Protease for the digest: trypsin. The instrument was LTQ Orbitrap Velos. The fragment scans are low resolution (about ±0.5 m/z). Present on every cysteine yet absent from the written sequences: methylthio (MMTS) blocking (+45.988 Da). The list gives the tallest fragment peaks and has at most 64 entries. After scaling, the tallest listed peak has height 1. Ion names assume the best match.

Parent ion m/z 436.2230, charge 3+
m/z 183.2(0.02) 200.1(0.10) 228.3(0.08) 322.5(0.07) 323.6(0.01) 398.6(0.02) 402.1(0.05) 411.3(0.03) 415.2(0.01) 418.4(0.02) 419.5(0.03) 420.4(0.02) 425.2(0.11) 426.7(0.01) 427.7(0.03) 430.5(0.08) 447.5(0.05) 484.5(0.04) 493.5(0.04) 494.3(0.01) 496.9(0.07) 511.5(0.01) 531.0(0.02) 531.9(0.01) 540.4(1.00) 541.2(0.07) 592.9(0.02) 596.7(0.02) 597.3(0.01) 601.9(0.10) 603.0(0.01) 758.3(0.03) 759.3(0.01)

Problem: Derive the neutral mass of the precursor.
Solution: Result 1305.647 Da; calc: (m/z − 1.00728) × 3.

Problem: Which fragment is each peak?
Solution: y7++ = 447.5; y8++ = 496.9; y9++ = 540.4; b2+ = 228.3; b9++ = 493.5; a2+ = 200.1; prec-H2O+++ = 430.5

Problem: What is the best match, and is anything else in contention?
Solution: NLSVGHVYDFR, near certain

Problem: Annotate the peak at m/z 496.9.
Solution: m/z 496.9 = y8++; the last 8 residues (VGHVYDFR), charge 2+.

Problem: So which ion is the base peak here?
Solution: That's y9++ at m/z 540.4, in other words the last 9 residues (SVGHVYDFR), charge 2+.

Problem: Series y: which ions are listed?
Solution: y7, y8 and y9.

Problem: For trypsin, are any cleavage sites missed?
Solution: No site was missed.